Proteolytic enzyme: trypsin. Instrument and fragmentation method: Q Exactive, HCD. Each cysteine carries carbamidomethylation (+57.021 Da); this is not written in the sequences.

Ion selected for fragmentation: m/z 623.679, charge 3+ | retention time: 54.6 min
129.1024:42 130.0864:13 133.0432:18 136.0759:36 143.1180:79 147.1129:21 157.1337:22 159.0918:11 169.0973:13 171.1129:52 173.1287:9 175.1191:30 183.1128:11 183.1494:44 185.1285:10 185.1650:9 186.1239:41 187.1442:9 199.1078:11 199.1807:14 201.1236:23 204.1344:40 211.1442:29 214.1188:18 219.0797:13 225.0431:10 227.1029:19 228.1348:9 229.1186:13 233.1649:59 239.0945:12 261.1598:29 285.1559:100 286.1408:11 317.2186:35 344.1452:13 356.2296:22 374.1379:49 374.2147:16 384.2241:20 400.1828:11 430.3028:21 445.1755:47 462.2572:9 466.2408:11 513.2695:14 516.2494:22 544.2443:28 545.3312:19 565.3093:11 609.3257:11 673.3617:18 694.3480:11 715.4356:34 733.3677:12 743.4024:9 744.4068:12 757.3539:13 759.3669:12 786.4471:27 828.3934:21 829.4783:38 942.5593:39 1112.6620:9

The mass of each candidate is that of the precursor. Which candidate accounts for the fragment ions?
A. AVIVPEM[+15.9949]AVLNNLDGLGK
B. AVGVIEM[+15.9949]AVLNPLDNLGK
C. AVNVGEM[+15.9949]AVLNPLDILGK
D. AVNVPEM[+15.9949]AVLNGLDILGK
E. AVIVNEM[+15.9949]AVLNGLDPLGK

Candidate D. Number of matched b and y ions: 4 for A, 5 for B, 9 for C, 15 for D and 4 for E.

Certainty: 0.99
Peaks accounted for:
- b3, 285.1559
- a2, 143.1180
- b2, 171.1129
- internal PEM[+15.9949], 374.1379
- internal PEM[+15.9949]A, 445.1755
- y1-H2O, 129.1024
- y2-H2O, 186.1239
- y2, 204.1344
- y9, 942.5593
- y8, 829.4783
- y3, 317.2186
- y7, 715.4356
- internal PEM[+15.9949]AV, 544.2443
- a4, 356.2296
- b8, 828.3934
- y4, 430.3028
- y1, 147.1129
- b4, 384.2241
- y5, 545.3312
- y1-NH3, 130.0864
- b7, 757.3539
- internal GLD, 286.1408
- internal NGLD, 400.1828
- y11, 1112.6620
- y14++, 743.4024